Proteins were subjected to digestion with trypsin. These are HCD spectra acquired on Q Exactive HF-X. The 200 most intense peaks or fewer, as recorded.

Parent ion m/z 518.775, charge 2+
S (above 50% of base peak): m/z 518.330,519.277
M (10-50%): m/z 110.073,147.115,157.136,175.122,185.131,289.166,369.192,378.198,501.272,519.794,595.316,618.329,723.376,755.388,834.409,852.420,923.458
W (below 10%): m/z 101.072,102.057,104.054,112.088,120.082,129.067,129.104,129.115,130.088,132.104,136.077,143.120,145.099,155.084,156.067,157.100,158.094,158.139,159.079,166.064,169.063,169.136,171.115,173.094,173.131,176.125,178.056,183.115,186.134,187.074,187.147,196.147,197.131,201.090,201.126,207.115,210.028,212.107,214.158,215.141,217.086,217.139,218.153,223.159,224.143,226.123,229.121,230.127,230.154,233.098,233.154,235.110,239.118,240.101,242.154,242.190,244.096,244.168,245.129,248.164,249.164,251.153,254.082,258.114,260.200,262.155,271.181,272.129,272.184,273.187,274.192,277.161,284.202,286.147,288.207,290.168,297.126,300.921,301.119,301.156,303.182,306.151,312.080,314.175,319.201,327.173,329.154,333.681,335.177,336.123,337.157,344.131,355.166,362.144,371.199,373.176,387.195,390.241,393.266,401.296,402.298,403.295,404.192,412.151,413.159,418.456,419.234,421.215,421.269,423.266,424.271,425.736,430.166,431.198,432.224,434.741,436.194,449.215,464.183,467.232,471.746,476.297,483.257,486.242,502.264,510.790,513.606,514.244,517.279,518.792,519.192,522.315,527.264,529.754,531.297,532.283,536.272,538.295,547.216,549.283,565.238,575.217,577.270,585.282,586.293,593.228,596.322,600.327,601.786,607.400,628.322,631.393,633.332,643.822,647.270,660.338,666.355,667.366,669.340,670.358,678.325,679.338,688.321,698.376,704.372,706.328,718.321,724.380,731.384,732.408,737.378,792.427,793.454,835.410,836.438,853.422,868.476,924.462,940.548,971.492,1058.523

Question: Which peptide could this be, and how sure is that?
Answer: LAEGAGDYLK [secure, 99%]

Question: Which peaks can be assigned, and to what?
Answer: 102.057 [imm E], 129.104 [y1-H2O], 130.088 [y1-NH3], 136.077 [imm Y], 147.115 [y1], 157.136 [a2], 158.139 [a2 13C], 185.131 [b2], 186.134 [b2 13C], 240.101 [internal-AEG-H2O], 242.190 [y2-H2O], 244.096 [internal-AGD], 258.114 [internal-AEG], 260.200 [y2], 301.119 [internal-GAGD], 314.175 [b3], 333.681 [y6^2], 336.123 [internal-GDY], 371.199 [b4], 423.266 [y3], 424.271 [y3 13C], 538.295 [y4], 595.316 [y5], 596.322 [y5 13C], 666.355 [y6], 723.376 [y7], 724.380 [y7 13C], 834.409 [y8-H2O], 835.410 [y8-H2O 13C], 852.420 [y8], 853.422 [y8 13C], 923.458 [y9], 924.462 [y9 13C]